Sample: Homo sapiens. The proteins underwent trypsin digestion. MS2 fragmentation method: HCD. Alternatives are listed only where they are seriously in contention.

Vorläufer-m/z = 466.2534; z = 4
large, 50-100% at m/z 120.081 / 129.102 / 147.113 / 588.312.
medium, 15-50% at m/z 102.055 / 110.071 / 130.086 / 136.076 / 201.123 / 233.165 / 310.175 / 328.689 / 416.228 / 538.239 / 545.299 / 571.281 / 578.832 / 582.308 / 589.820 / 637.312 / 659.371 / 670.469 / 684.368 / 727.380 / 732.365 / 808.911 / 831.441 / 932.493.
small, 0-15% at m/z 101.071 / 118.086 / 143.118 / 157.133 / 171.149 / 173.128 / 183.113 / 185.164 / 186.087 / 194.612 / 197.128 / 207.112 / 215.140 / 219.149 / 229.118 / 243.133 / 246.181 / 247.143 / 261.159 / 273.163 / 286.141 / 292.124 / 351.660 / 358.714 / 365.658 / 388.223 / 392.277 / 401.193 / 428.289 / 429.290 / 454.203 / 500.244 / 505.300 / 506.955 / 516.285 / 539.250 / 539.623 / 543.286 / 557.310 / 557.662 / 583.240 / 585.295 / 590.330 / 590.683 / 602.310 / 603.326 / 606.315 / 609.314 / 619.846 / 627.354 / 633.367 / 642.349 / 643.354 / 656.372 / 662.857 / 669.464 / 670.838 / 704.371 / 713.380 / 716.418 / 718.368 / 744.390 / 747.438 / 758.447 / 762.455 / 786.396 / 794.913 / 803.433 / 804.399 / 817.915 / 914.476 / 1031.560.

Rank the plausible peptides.
1. VEDRAIFVTDRHLYK | 0.99

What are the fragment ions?
102.055 -> imm E, 110.071 -> imm H, 120.081 -> imm F, 129.102 -> y1-18, 130.086 -> y1-17, 136.076 -> imm Y, 147.113 -> y1, 201.123 -> a2, 219.149 -> internal-FV-28, 229.118 -> b2, 233.165 -> internal-IF-28, 247.143 -> internal-FV, 261.159 -> internal-IF, 286.141 -> b5^2, 310.175 -> y2, 358.714 -> y5^2, 416.228 -> b7^2, 500.244 -> b4, 506.955 -> y12^3, 516.285 -> b9^2, 543.286 -> y4-17, 545.299 -> y13^3, 571.281 -> b5, 588.312 -> y14^3, 589.820 -> y9^2, 656.372 -> a6, 684.368 -> b6, 716.418 -> y5, 831.441 -> b7, 914.476 -> y7-18, 932.493 -> y7, 1031.560 -> b9

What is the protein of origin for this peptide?
Unconventional myosin-Id (MYO1D, O94832), residues 872 to 886.